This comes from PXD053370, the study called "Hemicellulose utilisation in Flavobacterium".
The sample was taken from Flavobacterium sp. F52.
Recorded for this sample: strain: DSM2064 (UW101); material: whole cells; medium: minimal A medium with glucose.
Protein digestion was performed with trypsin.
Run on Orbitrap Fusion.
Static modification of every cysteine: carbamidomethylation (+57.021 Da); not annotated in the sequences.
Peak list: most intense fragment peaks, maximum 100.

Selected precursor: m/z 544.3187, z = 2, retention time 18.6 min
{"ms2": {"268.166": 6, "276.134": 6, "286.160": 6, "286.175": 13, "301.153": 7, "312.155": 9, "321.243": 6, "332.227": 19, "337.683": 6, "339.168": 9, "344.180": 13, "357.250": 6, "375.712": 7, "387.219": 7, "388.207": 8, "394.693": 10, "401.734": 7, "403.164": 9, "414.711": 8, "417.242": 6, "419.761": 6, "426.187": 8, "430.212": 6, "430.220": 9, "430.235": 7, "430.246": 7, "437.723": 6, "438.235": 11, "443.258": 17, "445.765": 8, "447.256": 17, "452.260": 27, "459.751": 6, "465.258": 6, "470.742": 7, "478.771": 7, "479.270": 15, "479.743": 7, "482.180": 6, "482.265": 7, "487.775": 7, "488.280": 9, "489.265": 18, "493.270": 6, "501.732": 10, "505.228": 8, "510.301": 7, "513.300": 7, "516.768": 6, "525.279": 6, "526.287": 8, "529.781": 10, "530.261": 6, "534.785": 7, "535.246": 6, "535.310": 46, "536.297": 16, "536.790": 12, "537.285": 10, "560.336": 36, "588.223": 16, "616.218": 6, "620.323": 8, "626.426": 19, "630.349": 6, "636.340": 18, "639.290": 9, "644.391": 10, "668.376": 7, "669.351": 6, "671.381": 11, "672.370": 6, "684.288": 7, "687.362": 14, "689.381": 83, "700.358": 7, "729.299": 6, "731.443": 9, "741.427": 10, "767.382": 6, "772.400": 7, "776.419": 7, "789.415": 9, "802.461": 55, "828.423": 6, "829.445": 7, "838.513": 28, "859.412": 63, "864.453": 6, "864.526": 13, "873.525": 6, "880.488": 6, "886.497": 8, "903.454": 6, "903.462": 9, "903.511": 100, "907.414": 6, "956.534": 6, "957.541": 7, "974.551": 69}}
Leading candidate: IATLEIDGKK
Posterior probability: 99%
Theoretical neutral mass: 1086.6285 Da | Mass error: -5.2 ppm | Bonds covered: 7 of 9 | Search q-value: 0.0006 | Neutral mass: 1086.623 Da | Order taken from the database: G8-K10
Fragment matches:
ion	m/z
y8	903.511
y6	689.381
y9	974.551
y7	802.461
p-H2O^2+	535.310
y5	560.336
y8^2+	452.260
y3	332.227
y4	447.256
y8-H2O^2+	443.258
y9-NH3^2+	479.270
b3	286.175
int TLE	344.180
y8-NH3	886.497
y9-H2O^2+	478.771
y9^2+	487.775
y7^2+	401.734
y9-H2O 13C	957.541
y4-NH3	430.235
y9-H2O	956.534
b3-H2O	268.166